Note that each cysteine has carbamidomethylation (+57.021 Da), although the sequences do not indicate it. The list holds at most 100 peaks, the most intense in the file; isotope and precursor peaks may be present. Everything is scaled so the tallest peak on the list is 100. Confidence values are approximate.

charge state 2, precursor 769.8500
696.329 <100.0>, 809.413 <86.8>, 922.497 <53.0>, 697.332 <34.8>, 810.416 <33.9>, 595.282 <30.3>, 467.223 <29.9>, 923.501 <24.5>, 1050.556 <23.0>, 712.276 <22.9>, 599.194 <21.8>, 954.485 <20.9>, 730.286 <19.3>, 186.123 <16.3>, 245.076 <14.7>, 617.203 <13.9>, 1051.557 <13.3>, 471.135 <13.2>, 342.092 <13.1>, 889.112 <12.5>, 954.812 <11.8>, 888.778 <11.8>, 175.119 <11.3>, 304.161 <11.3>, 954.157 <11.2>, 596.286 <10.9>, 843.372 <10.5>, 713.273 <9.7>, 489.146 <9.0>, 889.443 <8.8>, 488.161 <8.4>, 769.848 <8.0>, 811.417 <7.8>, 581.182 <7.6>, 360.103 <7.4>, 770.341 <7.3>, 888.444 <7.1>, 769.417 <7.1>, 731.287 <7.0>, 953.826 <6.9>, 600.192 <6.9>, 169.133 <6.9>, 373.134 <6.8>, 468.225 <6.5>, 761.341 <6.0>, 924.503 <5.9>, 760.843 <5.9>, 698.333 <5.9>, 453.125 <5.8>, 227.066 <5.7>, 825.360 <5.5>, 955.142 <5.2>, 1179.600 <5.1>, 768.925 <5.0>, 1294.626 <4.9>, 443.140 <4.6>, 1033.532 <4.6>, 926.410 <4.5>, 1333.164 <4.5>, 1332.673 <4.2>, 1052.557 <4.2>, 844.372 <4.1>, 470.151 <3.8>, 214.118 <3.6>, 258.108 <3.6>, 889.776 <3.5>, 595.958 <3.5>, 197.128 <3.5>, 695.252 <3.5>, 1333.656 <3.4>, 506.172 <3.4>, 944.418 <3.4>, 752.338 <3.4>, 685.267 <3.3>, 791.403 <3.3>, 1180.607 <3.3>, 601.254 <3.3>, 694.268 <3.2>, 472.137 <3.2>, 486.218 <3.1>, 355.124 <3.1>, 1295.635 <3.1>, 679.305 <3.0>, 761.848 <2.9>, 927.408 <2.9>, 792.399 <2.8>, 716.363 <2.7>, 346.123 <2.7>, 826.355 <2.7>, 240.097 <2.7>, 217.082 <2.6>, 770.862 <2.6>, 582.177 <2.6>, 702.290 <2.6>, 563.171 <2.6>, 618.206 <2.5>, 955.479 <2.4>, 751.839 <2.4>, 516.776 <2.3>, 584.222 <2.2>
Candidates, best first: {"EDN[Deamidated]EQLLTQYER": "high"}
PTMs: deamidation on N3; Elemental formula: C64H99N17O27; Calculated mass: 1537.6896 Da; Mass error: -2.7 ppm; Cleavages seen: 10 of 11; From protein: C-Jun-amino-terminal kinase-interacting protein 3 (MAPK8IP3, Q9UPT6); Residues: 85-96; Protein's organism: Homo sapiens; Residues the ladder does not order: E1-D2
Marked peaks: y1 = 175.119, a2 = 217.082, b2-H2O = 227.066, int. EQ-H2O = 240.097, b2 = 245.076, int. EQ = 258.108, y2 = 304.161, b3-H2O = 342.092, int. N[Deamidated]EQ-H2O = 355.124, b3 = 360.103, int. N[Deamidated]EQ = 373.134, y3 = 467.223, y3 M+1 = 468.225, b4-H2O = 471.135, b4-H2O M+1 = 472.137, int. N[Deamidated]EQL = 486.218, int. DN[Deamidated]EQ = 488.161, b4 = 489.146, y8-H2O 2+ = 516.776, y4 = 595.282, y4 M+1 = 596.286, b5-H2O = 599.194, b5-H2O M+1 = 600.192, b5 = 617.203, b5 M+1 = 618.206, y5-NH3 = 679.305, y5 = 696.329, y5 M+1 = 697.332, y5 M+2 = 698.333, a6 = 702.290, b6-H2O = 712.276, b6-H2O M+1 = 713.273, b6 = 730.286, b6 M+1 = 731.287, precursor-H2O 2+ = 760.843, precursor-NH3 2+ = 761.341, precursor-NH3 2+ M+1 = 761.848, precursor 2+ = 769.848, y6-H2O = 791.403, y6 = 809.413, y6 M+1 = 810.416, y6 M+2 = 811.417, b7-H2O = 825.360, b7 = 843.372, b7 M+1 = 844.372, y7 = 922.497, y7 M+1 = 923.501, y7 M+2 = 924.503, b8-H2O = 926.410, b8-H2O M+1 = 927.408, b8 = 944.418, y8-NH3 = 1033.532, y8 = 1050.556, y8 M+1 = 1051.557, y8 M+2 = 1052.557, y9 = 1179.600, y9 M+1 = 1180.607, y10 = 1294.626, y10 M+1 = 1295.635

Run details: Sample origin: Homo sapiens. The digestion used trypsin. Fragmentation was carried out by HCD.